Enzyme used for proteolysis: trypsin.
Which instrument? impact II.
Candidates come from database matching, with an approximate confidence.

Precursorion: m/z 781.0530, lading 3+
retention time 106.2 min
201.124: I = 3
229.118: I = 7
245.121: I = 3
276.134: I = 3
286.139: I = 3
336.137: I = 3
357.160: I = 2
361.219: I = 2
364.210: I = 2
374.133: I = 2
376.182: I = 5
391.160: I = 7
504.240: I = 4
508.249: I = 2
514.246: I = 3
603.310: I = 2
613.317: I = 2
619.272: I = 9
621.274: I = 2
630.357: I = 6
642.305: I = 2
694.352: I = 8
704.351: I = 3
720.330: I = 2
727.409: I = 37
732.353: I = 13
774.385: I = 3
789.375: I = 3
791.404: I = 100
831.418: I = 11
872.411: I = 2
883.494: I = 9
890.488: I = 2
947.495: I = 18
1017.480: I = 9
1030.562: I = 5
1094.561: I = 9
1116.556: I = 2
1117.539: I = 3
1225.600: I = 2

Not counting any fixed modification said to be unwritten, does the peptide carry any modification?
Yes. Modification list: oxidation on M18.

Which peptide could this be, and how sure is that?
DLFQDLVADVMFGVPSVM[+15.9949]VSR
ID confidence: secure, 99%

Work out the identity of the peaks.
- 201.124: a2
- 229.118: b2
- 245.121: y2-17
- 276.134: internal FQ
- 286.139: internal VAD
- 336.137: internal MFG
- 361.219: y3
- 376.182: b3
- 391.160: internal FQD
- 504.240: b4
- 508.249: y4
- 613.317: y11^2
- 619.272: b5
- 630.357: y6-64
- 694.352: y6
- 727.409: y7-64
- 732.353: b6
- 774.385: y7-17
- 791.404: y7
- 831.418: b7
- 883.494: y9-64
- 890.488: y8
- 947.495: y9
- 1017.480: b9
- 1030.562: y10-64
- 1094.561: y10
- 1116.556: b10
- 1225.600: y11

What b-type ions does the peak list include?
b2, b3, b4, b5, b6, b7, b9 and b10.

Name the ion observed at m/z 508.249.
The ion y4 accounts for m/z 508.249: the last 4 residues (MVSR), charge 1+.

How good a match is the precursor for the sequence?
We calculate m/z 781.0571, so the error is -5.2 ppm.

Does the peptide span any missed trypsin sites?
No site was missed.